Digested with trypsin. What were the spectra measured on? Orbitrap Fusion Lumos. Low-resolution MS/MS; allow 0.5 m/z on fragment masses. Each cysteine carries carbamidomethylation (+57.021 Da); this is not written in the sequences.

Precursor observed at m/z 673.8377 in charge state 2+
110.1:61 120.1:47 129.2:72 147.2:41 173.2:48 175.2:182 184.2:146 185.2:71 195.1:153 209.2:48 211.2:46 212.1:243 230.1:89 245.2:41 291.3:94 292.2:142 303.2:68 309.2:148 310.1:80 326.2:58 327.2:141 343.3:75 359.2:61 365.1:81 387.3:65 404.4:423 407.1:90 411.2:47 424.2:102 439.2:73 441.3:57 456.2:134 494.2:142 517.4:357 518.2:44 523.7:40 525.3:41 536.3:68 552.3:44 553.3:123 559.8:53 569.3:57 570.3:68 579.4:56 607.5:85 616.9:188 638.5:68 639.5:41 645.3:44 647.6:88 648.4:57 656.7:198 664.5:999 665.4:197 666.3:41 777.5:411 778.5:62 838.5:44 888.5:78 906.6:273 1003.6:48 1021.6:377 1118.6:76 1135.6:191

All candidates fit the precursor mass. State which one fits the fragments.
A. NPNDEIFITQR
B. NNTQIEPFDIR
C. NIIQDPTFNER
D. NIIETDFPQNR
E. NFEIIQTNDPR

A (NPNDEIFITQR).

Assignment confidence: very strong, 99%
Ions assigned: 664.5 -> y5, 404.4 -> y3, 777.5 -> y6, 1021.6 -> y8, 517.4 -> y4, 906.6 -> y7, 212.1 -> b2, 665.4 -> y5 isotope, 1135.6 -> y9, 616.9 -> y10++, 175.2 -> y1, 195.1 -> b2-NH3, 309.2 -> b3-NH3, 184.2 -> a2, 553.3 -> b5-NH3, 424.2 -> b4-NH3, 888.5 -> y7-H2O, 1118.6 -> y9-NH3, 570.3 -> b5, 303.2 -> y2, 387.3 -> y3-NH3, 778.5 -> y6 isotope, 326.2 -> b3, 441.3 -> b4, 1003.6 -> y8-H2O, 120.1 -> imm. F, 552.3 -> b5-H2O